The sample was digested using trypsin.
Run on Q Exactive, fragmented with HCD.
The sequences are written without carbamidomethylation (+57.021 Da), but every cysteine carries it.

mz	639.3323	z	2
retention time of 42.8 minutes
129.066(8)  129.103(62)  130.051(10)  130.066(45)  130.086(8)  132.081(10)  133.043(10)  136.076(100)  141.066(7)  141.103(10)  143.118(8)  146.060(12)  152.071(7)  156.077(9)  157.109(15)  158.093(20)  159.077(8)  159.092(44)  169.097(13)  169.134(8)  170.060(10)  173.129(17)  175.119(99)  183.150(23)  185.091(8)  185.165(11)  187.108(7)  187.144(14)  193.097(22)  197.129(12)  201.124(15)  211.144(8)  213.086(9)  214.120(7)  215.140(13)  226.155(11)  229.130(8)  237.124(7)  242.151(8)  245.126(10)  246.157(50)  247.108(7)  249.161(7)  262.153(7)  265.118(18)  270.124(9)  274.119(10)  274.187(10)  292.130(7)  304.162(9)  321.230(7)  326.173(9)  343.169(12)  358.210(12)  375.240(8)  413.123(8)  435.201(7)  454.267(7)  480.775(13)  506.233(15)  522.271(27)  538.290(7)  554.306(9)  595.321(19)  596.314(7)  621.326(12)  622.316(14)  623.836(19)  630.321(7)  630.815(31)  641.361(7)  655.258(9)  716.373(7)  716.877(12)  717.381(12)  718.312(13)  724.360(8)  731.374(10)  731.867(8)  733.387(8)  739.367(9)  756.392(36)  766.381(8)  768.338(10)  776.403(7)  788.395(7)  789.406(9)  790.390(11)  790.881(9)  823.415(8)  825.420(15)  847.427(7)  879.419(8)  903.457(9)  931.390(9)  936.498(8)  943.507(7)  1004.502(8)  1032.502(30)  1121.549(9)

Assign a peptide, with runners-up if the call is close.
RLQ[Deamidated]IEDFEAR, very strong, 98%

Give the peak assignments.
m/z 157.109: y1-H2O
m/z 158.093: y1-NH3
m/z 175.119: y1
m/z 229.130: y2-NH3
m/z 246.157: y2
m/z 522.271: y4
m/z 630.321: parent-H2O²⁺
m/z 630.815: parent-NH3²⁺
m/z 641.361: b5
m/z 739.367: b6-NH3
m/z 756.392: b6
m/z 879.419: y7
m/z 903.457: b7
m/z 1004.502: a8
m/z 1032.502: b8
m/z 1121.549: y9

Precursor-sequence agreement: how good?
m/z (calc) = 639.3279; error = +6.9 ppm.

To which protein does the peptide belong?
NADH dehydrogenase [ubiquinone] 1 alpha subcomplex subunit 13 (NDUFA13, Q9P0J0), residues 59 to 68.

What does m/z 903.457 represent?
m/z: 903.457 | Ion: b7 | Description: the first 7 residues (RLQIEDF), charge 1+

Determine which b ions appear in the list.
b5, b6, b7 and b8.